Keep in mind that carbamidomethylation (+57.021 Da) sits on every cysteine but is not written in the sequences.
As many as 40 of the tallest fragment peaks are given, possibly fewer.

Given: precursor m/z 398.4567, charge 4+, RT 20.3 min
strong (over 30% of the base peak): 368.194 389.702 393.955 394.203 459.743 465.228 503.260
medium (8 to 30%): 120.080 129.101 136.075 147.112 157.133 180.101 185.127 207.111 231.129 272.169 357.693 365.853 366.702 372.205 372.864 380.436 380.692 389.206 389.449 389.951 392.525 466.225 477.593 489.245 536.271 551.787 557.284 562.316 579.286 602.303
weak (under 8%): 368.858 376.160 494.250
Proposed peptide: CSKLPSSTKSGWPR - 99%
Modifications: only the fixed ones; Chemical formula: C68H111N21O21S; Monoisotopic mass: 1589.7984 Da; Error: -0.4 ppm; Backbone bonds with an ion: 8 of 13
Labelled peaks: 272.169 = y2, 602.303 = y5, 459.743 = y8^2, 503.260 = y9^2, 551.787 = y10^2, 368.194 = y10^3, 477.593 = y13^3, 376.160 = b3, 489.245 = b4, 380.692 = b7^2, 494.250 = y9-H2O^2, 393.955 = p-H2O^4, 394.203 = p-NH3^4

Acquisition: Recorded for this sample: run type: standard. Which fragmentation method? HCD. Source: synthetic peptides.